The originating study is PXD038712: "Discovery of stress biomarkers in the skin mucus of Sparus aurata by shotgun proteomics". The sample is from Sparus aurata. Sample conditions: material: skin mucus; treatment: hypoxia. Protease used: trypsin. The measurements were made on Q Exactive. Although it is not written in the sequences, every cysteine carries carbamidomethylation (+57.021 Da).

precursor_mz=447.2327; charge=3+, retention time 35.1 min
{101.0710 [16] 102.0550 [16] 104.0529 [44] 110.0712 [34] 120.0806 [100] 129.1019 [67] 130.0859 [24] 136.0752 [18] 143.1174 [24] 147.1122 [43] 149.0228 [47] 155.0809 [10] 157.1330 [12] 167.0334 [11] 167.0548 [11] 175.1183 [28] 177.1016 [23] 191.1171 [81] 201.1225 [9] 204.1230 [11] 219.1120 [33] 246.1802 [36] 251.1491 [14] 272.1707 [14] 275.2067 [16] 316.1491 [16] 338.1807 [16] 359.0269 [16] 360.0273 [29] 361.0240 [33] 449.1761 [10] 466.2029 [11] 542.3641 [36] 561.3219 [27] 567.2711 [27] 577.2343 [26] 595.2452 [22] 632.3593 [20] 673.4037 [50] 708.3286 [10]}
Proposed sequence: EAHEQLAISDVK
Reliability: 0.90
Modifications: none; Theoretical neutral mass: 1338.6779 Da; Precursor mass error: -1.2 ppm; Matched intensity: 35%; Backbone bonds with an ion: 5 of 11; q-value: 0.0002; Source protein: Nucleolar protein 58 (NOP58, A0A671Z2C6); Protein positions: 83-94; Protein's organism: Sparus aurata; Observed mass: 1338.676 Da
Annotated peaks: Q immonium = 101.0710; a1 = 102.0550; H immonium = 110.0712; y1-H2O = 129.1019; y1-NH3 = 130.0859; y1 = 147.1122; y2 = 246.1802; internal-ISD = 316.1491; b4-H2O = 449.1761; internal-AHEQ = 466.2029; y5 = 561.3219; b5-H2O = 577.2343; b5 = 595.2452; y6 = 632.3593; b6 = 708.3286